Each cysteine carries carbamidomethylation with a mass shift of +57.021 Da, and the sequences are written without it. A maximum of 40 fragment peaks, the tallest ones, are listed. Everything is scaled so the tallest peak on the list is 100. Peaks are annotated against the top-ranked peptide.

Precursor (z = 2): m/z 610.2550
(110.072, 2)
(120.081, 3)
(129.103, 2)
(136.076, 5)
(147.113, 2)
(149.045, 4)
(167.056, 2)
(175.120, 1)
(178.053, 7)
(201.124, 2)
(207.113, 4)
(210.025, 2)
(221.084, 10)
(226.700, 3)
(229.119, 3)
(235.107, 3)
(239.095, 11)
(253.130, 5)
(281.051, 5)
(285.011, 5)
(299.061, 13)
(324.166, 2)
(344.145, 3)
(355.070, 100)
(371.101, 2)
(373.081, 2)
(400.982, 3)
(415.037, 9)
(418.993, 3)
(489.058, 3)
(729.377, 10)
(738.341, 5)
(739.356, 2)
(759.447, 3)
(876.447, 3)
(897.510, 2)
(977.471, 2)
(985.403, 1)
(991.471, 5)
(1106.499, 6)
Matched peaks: 110.072 imm. H, 136.076 imm. Y, 207.113 a(2), 235.107 b(2), 253.130 y(2), 324.166 y(3), 738.341 y(6), 985.403 y(8)
Call: AYSCPMWAPH, probability 0.60; or anything else, probability 0.40

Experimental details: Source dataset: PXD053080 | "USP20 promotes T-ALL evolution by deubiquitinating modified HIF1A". Taxonomy: Homo sapiens. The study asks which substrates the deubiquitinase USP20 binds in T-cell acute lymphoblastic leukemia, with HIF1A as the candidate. Sample conditions: material: cell lysate immunoprecipitate; genotype: USP20-Flag overexpression; treatment: anti-Flag (USP20-Flag) pull-down. The peptides result from digestion with trypsin. The spectra were recorded on Orbitrap Exploris 480. These are deconvoluted peaks, so an ion of higher charge, the precursor included, can appear at its 1+ m/z.